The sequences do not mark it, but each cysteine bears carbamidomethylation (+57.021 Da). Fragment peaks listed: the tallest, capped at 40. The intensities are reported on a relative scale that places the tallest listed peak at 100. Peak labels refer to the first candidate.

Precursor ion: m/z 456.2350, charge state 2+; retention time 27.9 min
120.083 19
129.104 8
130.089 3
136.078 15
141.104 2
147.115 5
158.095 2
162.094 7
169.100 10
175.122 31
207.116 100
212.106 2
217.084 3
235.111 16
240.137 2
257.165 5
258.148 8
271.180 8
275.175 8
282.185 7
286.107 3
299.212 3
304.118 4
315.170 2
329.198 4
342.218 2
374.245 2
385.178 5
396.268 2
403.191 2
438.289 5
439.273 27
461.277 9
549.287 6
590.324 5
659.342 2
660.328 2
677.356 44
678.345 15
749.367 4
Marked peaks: 120.083: imm. F, 129.104: y1-18, 130.089: y1-17, 147.115: y1, 207.116: a2, 217.084: SE internal, 235.111: b2, 257.165: y2-18, 258.148: y2-17, 275.175: y2, 286.107: SES-18 internal, 304.118: SES internal, 315.170: SVQ internal, 374.245: y3, 403.191: SESV internal, 461.277: y4, 590.324: y5, 659.342: y6-18, 660.328: y6-17, 677.356: y6
Putative IDs:
1) SFSESVQK - confident, 99%
Modifications: none
Elemental formula: C39H62N10O15
Explained intensity: 61%
Bond coverage: 6 of 7
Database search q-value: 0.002
Source protein: Transketolase (tkt, A0A1D2K664)
Position in protein: 198-205
Organism: Brochothrix thermosphacta
Order not shown by the fragments: S1-F2

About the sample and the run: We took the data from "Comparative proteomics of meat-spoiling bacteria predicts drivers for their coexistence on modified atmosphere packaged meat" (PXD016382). Sample details: material: bacterial cells; medium: meat simulation medium; time: exponential growth phase. The protein sample was treated with trypsin for digestion. Mass spectrometer: Q Exactive HF-X. Fragmentation method: HCD.